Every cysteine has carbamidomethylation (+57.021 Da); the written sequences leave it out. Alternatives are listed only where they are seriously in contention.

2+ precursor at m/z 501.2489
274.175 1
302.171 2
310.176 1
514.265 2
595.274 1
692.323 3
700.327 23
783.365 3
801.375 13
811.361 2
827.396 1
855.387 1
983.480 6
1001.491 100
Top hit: K(+72.02)TGEGFYK
Estimated probability: 75%
Could also be: something unlisted [25%]
Measured neutral mass: 1000.483 Da
Peak annotations: 274.18 = a2 | 302.17 = b2 | 310.18 = y2 | 514.27 = y4 | 692.32 = b6 | 700.33 = y6 | 783.37 = y7-H2O | 801.38 = y7 | 827.40 = a7 | 855.39 = b7 | 1001.49 = parent

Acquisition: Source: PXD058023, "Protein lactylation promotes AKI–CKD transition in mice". The sample was sourced from Mus musculus. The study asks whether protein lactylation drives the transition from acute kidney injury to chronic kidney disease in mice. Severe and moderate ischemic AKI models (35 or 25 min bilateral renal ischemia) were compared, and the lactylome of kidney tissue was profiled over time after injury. Experimental condition: material: kidney. The digest was prepared with trypsin. Analysis was carried out on timsTOF Pro. The peak lists were processed by MaxQuant, which moves fragments of known charge to their 1+ m/z.